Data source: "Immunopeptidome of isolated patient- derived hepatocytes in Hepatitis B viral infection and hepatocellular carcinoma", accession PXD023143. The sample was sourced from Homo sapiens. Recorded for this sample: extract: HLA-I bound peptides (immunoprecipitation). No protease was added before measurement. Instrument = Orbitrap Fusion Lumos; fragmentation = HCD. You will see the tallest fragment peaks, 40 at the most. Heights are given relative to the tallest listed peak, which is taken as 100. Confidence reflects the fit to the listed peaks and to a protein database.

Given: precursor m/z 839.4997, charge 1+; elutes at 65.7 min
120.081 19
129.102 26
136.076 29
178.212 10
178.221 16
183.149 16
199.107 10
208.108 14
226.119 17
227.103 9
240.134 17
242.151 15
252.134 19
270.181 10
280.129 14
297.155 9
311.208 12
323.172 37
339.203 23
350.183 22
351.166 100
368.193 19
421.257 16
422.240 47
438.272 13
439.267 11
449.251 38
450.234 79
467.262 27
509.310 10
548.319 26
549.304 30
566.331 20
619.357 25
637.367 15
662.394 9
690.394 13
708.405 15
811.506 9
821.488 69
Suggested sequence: QPAAVVAAL (prob. 99%)
Modifications: none | Error: +1.4 ppm | Bonds covered: 7 of 8 | Measured neutral mass: 838.492 Da
Assigned peaks: {"b2": 226.119, "PAA internal": 240.134, "AAV internal": 242.151, "AVV internal": 270.181, "b3": 297.155, "PAAV internal": 339.203, "b4-H2O": 350.183, "b4-NH3": 351.166, "b4": 368.193, "PAAVV internal": 438.272, "a5": 439.267, "b5-H2O": 449.251, "b5-NH3": 450.234, "b5": 467.262, "PAAVVA internal": 509.310, "b6-H2O": 548.319, "b6-NH3": 549.304, "b6": 566.331, "b7-H2O": 619.357, "b7": 637.367, "b8-H2O": 690.394, "b8": 708.405, "prec-H2O": 821.488}